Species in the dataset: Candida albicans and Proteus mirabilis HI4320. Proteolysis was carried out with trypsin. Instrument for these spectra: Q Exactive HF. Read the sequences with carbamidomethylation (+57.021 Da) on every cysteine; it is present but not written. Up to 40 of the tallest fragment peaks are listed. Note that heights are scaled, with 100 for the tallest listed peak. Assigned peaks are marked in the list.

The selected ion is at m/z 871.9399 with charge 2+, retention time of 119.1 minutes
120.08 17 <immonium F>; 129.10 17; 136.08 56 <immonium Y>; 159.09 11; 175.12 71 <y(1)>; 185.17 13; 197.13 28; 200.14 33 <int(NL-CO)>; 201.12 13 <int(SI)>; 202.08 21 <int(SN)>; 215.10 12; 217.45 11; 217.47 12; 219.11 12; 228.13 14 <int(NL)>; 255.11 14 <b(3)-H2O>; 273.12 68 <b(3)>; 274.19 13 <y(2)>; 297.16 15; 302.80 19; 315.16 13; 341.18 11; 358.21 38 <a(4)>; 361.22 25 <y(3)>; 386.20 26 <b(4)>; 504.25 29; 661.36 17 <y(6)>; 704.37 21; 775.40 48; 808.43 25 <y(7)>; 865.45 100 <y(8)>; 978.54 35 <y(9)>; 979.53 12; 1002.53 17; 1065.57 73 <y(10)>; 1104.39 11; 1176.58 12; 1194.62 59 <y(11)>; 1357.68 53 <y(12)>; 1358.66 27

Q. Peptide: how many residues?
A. 16 amino acid residues.

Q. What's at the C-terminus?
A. It is arginine (R).

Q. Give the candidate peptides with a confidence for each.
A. ASNLYESIGFNSVSVR
Certainty: 99%
Probable second peptide in the scan: VDTIEERPGGAANVAMNIASLGANSR (3+, m/z 871.77): b(2) at 215.10, y(5) at 504.25, y(7) at 704.37, y(8) at 775.40, y(10) at 1002.53